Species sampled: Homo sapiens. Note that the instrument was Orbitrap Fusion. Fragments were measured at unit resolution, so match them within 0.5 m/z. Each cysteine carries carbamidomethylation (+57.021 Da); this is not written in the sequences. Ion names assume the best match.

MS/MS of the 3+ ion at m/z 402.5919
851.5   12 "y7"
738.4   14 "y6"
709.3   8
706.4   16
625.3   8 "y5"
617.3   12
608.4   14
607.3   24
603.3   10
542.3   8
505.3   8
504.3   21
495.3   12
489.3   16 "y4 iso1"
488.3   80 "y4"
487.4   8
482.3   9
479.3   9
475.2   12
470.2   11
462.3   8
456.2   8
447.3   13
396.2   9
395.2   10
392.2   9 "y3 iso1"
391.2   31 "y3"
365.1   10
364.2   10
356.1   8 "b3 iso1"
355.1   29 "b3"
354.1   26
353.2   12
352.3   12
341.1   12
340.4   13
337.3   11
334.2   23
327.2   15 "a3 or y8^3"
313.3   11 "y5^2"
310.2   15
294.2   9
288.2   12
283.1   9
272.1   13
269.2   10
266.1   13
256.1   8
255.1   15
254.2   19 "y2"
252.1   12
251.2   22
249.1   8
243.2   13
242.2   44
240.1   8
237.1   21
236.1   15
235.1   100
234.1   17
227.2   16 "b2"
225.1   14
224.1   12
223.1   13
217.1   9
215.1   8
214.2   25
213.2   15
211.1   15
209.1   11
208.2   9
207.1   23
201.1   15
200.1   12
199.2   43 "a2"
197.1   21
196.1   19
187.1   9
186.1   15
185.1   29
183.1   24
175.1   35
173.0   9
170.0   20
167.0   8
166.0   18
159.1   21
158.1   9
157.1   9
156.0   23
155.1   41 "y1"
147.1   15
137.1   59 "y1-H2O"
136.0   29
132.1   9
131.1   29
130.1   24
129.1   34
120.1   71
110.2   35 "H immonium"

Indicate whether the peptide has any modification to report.
Yes. Reportable: a heavy SILAC label on K10.

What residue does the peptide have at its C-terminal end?
The residue is lysine (K).

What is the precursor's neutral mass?
Neutral mass = 3 × (m/z − 1.00728) = 1204.754 Da.

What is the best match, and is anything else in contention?
ILQLLHPHVK[+8.0142], confident

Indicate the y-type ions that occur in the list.
y1, y2, y3, y4, y5, y6 and y7.

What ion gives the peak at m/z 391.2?
m/z: 391.2 | Ion: y3 | Description: the last 3 residues (HVK), charge 1+